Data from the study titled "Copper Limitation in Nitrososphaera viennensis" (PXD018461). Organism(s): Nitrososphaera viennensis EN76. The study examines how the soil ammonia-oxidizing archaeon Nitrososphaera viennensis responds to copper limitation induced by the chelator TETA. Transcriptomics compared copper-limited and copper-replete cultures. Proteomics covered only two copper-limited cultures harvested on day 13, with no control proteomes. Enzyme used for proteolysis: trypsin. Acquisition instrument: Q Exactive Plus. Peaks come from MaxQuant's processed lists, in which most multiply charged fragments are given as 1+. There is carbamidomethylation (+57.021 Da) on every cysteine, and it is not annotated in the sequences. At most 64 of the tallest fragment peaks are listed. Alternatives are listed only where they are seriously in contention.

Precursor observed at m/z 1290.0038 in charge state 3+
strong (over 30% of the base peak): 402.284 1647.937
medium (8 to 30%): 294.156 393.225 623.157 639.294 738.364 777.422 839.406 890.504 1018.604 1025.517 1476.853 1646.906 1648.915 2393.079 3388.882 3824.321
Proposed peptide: HGVVMDVTSVEQAQIAEEAGAVAVMVLDKLPYDVRK
How sure: high
Modified residues: none; Elemental formula: C169H279N45O54S2; Mass error: -0.4 ppm; Bonds covered: 12 of 35; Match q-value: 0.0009; Protein match: Pyridoxal 5'-phosphate synthase subunit PdxS (pdxS, A0A060HUX4); Location: 44-79
Peak labels:
mz,ion
294.16,b3
393.23,b4
402.28,y3
639.29,b6
738.36,b7
777.42,y6
839.41,b8
890.50,y7
1018.60,y8
1025.52,b10
1476.85,y12
1646.91,y14